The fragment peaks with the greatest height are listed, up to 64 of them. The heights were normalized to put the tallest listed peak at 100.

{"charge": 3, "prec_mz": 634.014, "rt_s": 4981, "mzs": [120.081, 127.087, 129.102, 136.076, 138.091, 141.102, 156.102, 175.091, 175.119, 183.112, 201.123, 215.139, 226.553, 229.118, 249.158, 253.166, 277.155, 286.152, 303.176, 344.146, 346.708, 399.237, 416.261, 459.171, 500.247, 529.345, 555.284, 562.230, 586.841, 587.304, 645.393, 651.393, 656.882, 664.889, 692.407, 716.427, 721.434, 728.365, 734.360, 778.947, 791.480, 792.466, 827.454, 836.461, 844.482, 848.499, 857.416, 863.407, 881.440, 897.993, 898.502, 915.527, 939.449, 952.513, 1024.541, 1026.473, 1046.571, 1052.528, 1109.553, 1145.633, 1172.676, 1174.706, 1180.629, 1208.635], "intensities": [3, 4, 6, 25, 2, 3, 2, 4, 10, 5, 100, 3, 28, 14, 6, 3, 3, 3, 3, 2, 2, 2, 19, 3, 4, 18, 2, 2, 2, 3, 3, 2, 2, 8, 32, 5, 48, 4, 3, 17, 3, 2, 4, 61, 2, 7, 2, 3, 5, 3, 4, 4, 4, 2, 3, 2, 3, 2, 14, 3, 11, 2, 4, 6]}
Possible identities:
#1 DLDDIRPGGLGVYIIQR (prob. 99%)
Mods: none
Calculated monoisotopic mass: 1899.0214 Da
Intensity explained: 78%
Bonds covered: 13 of 16
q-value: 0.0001
Source protein: Anti-sigma regulatory factor (Ser/Thr protein kinase) (Ferpe_1366, H9UD49)
Location: 95-111
Neutral mass: 1899.020 Da
Order taken from the database: D1-L2, P7-G9
Marked peaks: 136.076 -> Imm-Y, 175.119 -> y1+, 201.123 -> a2+, 229.118 -> b2+, 249.158 -> internal YI-CO, 277.155 -> internal YI, 286.152 -> y2-NH3+, 303.176 -> y2+, 344.146 -> b3+, 346.708 -> y5++, 399.237 -> y3-NH3+, 416.261 -> y3+, 459.171 -> b4+, 500.247 -> internal DDIR, 529.345 -> y4+, 555.284 -> b11++, 586.841 -> y11++, 664.889 -> y12++, 692.407 -> y5+, 721.434 -> y13++, 778.947 -> y14++, 791.480 -> y6+, 827.454 -> y15-H2O++, 836.461 -> y15++, 848.499 -> y7+, 939.449 -> b9+, 1024.541 -> a10+, 1052.528 -> b10+, 1109.553 -> b11+, 1172.676 -> y11+, 1180.629 -> a12+, 1208.635 -> b12+

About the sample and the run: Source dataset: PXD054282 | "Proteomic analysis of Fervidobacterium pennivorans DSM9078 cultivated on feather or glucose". Sample: Fervidobacterium pennivorans DSM 9078. The sample: strain: DSM 9078; genome: CP003260. The protease used was trypsin. The measurements were made on Orbitrap Exploris 480.